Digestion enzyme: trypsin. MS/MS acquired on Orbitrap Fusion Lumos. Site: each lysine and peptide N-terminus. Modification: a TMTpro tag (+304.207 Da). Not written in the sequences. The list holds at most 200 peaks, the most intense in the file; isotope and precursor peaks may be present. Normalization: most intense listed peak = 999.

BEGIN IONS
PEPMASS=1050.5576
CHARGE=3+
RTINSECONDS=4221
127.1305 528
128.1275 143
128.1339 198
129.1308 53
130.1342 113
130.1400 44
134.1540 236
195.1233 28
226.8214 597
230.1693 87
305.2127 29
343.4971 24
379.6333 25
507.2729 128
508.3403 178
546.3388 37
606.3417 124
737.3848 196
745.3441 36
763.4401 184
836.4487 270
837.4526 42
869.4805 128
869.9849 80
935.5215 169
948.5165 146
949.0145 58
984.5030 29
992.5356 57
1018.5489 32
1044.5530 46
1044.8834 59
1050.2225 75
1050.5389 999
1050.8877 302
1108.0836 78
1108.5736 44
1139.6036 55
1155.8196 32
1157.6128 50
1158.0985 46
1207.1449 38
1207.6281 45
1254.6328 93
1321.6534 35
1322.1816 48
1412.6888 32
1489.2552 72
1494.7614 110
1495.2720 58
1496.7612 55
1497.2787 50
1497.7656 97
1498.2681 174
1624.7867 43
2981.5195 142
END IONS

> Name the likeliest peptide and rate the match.
1. SDVMVVGFDGTPDGEKAVNDGK [confident, 99%]

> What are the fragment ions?
127.1305 → reporter ion
836.4487 → b5+
134.1540 → reporter ion
128.1339 → reporter ion
737.3848 → b4+
763.4401 → y9++
508.3403 → y2+
935.5215 → b6+
948.5165 → y13++
128.1275 → reporter ion
507.2729 → b2+
869.4805 → y11++
606.3417 → b3+
130.1342 → reporter ion
1254.6328 → b9+
869.9849 → y11++ M+1
1108.0836 → y16++
1044.8834 → precursor-H2O+++ M+1
949.0145 → y13++ M+1
992.5356 → b7+
1139.6036 → b8+
129.1308 → reporter ion
1157.6128 → b17++
1322.1816 → y20++
1044.5530 → precursor-H2O+++
130.1400 → reporter ion
1624.7867 → b13+
837.4526 → b5+ M+1
1207.1449 → b18++
1321.6534 → b20++
1412.6888 → b11+
305.2127 → cleaved tag